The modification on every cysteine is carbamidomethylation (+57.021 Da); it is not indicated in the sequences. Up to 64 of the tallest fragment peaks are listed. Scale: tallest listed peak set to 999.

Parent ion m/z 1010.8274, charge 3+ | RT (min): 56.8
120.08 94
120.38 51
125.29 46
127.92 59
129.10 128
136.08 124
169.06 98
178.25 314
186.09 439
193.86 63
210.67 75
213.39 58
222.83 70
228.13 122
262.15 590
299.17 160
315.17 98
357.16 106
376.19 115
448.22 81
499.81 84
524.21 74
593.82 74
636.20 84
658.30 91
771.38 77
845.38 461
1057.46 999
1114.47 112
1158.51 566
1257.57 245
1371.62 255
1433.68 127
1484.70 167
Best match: GQLFDLSKPCVMGILNVTPDSFYADSR (good, 90%)
Mods: only the fixed ones
Calculated monoisotopic mass: 3029.4627 Da
Explained intensity: 78%
Backbone bonds with an ion: 11 of 26
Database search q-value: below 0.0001
Order not fixed by the main ion series: G1-Q2, F4-G13, P19-D20, S21-Y23, A24-D25, S26-R27
Assigned peaks: 1057.46 y9, 262.15 y2, 1158.51 y10, 845.38 y7, 186.09 b2, 1371.62 y12, 1257.57 y11, 1484.70 y13, 299.17 b3, 1433.68 b13, 136.08 immonium Y, 228.13 int. LN, 376.19 int. LFD, 357.16 int. PCV, 315.17 int. NVT, 169.06 b2-NH3, 120.08 immonium F, 658.30 int. PCVMGI, 448.22 y4

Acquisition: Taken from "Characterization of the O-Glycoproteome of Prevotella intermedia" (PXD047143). Taxon: Prevotella intermedia ATCC 25611 = DSM 20706. The sample: strain: ATCC 25611. Protein cleavage by trypsin. Instrument: Orbitrap Fusion Lumos.